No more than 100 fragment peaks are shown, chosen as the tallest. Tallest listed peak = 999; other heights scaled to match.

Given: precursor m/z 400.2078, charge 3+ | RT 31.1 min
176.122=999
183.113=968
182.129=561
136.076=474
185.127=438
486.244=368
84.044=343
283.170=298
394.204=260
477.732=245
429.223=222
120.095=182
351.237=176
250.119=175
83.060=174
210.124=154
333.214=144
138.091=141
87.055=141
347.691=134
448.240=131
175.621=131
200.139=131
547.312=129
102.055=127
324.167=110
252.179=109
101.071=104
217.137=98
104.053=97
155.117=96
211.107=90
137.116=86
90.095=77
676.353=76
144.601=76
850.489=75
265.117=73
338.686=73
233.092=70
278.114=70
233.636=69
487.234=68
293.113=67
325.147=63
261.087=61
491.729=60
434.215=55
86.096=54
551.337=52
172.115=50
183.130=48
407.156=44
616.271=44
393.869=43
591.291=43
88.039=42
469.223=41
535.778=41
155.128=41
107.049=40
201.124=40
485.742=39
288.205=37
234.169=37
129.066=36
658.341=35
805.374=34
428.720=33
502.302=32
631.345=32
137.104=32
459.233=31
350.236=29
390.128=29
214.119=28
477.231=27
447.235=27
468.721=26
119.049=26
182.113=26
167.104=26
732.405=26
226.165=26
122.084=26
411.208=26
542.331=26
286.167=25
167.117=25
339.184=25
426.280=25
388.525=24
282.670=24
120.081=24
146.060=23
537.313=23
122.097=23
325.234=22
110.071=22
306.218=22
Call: QVNYEVDR(+10.01)R(+10.01)
Est. probability: 99%
Modified residues: a heavy SILAC label on R8 and a heavy SILAC label on R9 | Calculated mass: 1197.6005 Da | Precursor mass error: +0.9 ppm | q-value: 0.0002 | Protein: Acetyl-CoA carboxylase 1 (ACACA, Q13085) | Location: 1339-1347 | Precursor neutral mass: 1197.602 Da | Residues whose order the peaks leave open: none
Fragment assignments: 84.044 is imm(E-H2O), 87.055 is imm(N), 88.039 is imm(D), 101.071 is a1, 102.055 is imm(E), 136.076 is imm(Y), 167.117 is y1-H2O, 176.122 is y2++, 185.127 is y1, 200.139 is a2, 210.124 is b2-H2O, 211.107 is b2-NH3, 214.119 is internal VN, 233.636 is y3++, 250.119 is internal NY-CO, 265.117 is internal YE-CO, 278.114 is internal NY, 283.170 is y4++, 293.113 is internal YE, 324.167 is b3-H2O, 325.147 is b3-NH3, 338.686 is y5-H2O++, 347.691 is y5++, 351.237 is y2, 394.204 is p-H2O+++, 407.156 is internal NYE, 429.223 is y6++, 477.732 is y7-NH3++, 486.244 is y7++, 487.234 is b4-H2O, 535.778 is y8++, 616.271 is b5-H2O

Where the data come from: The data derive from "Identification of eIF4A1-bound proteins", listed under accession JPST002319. Species: Homo sapiens. Protein cleavage by trypsin. Spectra from Q Exactive.